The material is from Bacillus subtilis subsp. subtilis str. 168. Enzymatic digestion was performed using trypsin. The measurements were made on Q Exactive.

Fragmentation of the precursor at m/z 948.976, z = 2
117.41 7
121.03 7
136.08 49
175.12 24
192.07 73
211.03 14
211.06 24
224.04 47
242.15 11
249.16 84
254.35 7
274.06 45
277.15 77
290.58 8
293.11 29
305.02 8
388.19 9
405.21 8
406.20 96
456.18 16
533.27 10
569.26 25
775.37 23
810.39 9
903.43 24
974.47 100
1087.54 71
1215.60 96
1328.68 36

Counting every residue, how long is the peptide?
It has 15 residues.

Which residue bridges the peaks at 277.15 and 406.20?
The two peaks differ by 129.05; this matches glutamate (E), residue mass 129.04.

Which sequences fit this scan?
LYEYIQLAQNQTQER
Match confidence: high

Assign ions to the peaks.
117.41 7 none
121.03 7 none
136.08 49 imm(Y)
175.12 24 y1
192.07 73 none
211.03 14 none
211.06 24 none
224.04 47 none
242.15 11 internal-IQ
249.16 84 a2
254.35 7 none
274.06 45 none
277.15 77 b2
290.58 8 none
293.11 29 internal-YE
305.02 8 none
388.19 9 b3-H2O
405.21 8 internal-YIQ
406.20 96 b3
456.18 16 internal-YEY
533.27 10 y4
569.26 25 b4
775.37 23 y6
810.39 9 b6
903.43 24 y7
974.47 100 y8
1087.54 71 y9
1215.60 96 y10
1328.68 36 y11

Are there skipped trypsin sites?
Count: 0.

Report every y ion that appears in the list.
y1, y4, y6, y7, y8, y9, y10 and y11.

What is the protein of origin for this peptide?
Replicative helicase loading/DNA remodeling protein DnaD (dnaD, P39787), residues 106 to 120.

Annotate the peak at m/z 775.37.
m/z 775.37 is y6: the last 6 residues (NQTQER), charge 1+.